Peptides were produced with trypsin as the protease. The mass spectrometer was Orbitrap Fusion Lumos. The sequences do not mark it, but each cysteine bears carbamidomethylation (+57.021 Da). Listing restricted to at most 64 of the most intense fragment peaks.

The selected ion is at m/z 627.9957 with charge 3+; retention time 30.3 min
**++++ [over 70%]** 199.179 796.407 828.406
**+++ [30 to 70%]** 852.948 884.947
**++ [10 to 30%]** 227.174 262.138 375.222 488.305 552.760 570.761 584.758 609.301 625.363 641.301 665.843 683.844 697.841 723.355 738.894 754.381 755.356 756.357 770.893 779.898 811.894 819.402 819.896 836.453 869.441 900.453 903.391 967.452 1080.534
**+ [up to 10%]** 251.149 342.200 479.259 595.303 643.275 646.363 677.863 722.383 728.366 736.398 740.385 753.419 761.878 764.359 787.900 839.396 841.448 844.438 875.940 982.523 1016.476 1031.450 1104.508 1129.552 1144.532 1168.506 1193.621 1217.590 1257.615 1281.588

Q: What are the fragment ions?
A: y2 = 262.138, y3 = 375.222, y4 = 488.305, y5 = 625.363, y6 = 753.419, y7 = 900.453, y11^2+ = 677.863, y13^2+ = 770.893, y14^2+ = 828.406, y15^2+ = 884.947, b2 = 227.174, b3 = 342.200, b8 = 869.441, b9 = 982.523, b10 = 1129.552, b11 = 1257.615, b12^2+ = 697.841, b13^2+ = 754.381, y6-NH3 = 736.398, y7-CH4SO = 836.453, y13-CH4SO^2+ = 738.894, y14-CH4SO^2+ = 796.407, y14-H2O^2+ = 819.402, y14-NH3^2+ = 819.896, y15-CH4SO^2+ = 852.948, y15-H2O^2+ = 875.940, b11-CH4SO = 1193.621, a2 = 199.179, a8 = 841.448, int. HL = 251.149, int. HLLD = 479.259

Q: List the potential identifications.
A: ILDADRNALM[+15.9949]QHLLDK, 99%

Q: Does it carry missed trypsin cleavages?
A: Uncut after R6; total 1.

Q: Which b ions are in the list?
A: b2, b3, b8, b9, b10, b11, b12 and b13.